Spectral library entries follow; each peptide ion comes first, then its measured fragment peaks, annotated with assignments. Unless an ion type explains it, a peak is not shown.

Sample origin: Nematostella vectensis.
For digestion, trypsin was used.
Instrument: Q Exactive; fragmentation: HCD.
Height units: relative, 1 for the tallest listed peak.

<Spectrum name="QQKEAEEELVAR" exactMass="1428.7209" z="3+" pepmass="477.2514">
<mz_array>101.071 102.056 175.120 246.157 345.226 458.310 497.237 568.272 587.355 696.337 697.314 716.399</mz_array>
<intensity_array>0.152 0.863 0.524 0.663 1.000 0.860 0.158 0.171 0.474 0.068 0.182 0.282</intensity_array>
<assignment>"a1" "immonium E" "y1" "y2" "y3" "y4" "b4-NH3" "b5-NH3" "y5" "b6-H2O" "b6-NH3" "y6"</assignment>
</Spectrum>
Confidence: almost certain

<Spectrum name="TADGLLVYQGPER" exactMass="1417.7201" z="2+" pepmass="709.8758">
<mz_array>101.072 102.056 136.076 145.097 173.092 175.120 286.140 288.119 345.142 440.213 553.298 586.294 749.361 848.428 961.510 1246.645</mz_array>
<intensity_array>0.157 0.262 0.678 0.398 0.355 0.182 0.161 0.167 0.162 0.246 0.145 0.165 1.000 0.904 0.943 0.231</intensity_array>
<assignment>"immonium Q" "immonium E" "immonium Y" "a2" "b2" "y1" "DGL internal" "b3" "b4" "b5-H2O" "b6-H2O" "y5" "y6" "y7" "b9" "y11"</assignment>
</Spectrum>
Confidence: almost certain

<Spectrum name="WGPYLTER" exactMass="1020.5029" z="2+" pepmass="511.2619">
<mz_array>74.061 84.045 86.097 102.056 136.076 155.082 159.092 175.119 187.144 197.129 215.139 233.129 244.108 261.124 389.710 405.212 502.750 518.296 681.360 778.410 835.432</mz_array>
<intensity_array>0.043 0.088 1.000 0.093 0.122 0.035 0.421 0.130 0.028 0.033 0.072 0.086 0.049 0.050 0.205 0.098 0.063 0.165 0.162 0.180 0.265</intensity_array>
<assignment>"immonium T" "immonium E-H2O" "immonium L/I" "immonium E" "immonium Y" "GP internal" "immonium W" "y1" "LT-CO internal" "LT-H2O internal" "LT internal" "PY-CO internal" "b2" "PY internal" "y6(2+)" "y3" "precursor-NH3(2+)" "y4" "y5" "y6" "y7"</assignment>
</Spectrum>
Confidence: almost certain